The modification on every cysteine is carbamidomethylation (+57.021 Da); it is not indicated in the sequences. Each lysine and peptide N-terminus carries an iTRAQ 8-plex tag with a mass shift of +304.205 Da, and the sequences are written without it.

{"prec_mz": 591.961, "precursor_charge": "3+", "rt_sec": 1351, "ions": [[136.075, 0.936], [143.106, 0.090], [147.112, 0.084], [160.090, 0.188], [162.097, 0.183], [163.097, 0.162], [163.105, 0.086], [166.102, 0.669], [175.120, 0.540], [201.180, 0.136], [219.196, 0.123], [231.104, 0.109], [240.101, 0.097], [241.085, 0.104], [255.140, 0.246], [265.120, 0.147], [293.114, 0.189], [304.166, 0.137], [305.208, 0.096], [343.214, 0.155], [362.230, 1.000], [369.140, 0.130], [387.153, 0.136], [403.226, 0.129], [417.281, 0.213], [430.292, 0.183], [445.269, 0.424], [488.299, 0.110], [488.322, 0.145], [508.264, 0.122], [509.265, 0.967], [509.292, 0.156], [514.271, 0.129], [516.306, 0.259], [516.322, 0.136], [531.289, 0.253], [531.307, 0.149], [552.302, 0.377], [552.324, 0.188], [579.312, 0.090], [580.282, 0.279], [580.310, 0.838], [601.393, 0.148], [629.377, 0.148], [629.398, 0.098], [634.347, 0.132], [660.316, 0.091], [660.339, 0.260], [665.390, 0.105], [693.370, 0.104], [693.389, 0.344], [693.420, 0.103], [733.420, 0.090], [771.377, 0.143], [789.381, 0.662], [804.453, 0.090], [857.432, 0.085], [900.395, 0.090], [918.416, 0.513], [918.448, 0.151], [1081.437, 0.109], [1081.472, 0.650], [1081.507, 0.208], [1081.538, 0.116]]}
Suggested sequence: GM(+15.99)ALYEEEQVER
Conf.: 99%
Modified residues: oxidation on M2
Chemical formula: C68[13C]7H120N19[15N]O27S
Theoretical neutral mass: 1772.8558 Da
Protein: Rabphilin 3A (RPH3A, A0ABI7YCX7)
Organism: Felis catus
Order taken from the database: none
Labelled peaks:
136.08	immonium Y
175.12	y1
265.12	int(YE-CO)
293.11	int(YE)
304.17	y2
362.23	b1
369.14	int(EEQ-H2O)
387.15	int(EEQ)
403.23	y3
445.27	b2-CH4SO
509.27	b2
514.27	y4-NH3
516.31	b3-CH4SO
531.29	y4
552.30	a3
580.31	b3
660.34	y5
693.39	b4
771.38	y6-H2O
789.38	y6
900.40	y7-H2O
918.42	y7
1081.47	y8

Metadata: Derived from Felis catus. Sample conditions: time: 7 days post-infection. Proteins were digested with trypsin. MS used: TripleTOF 5600.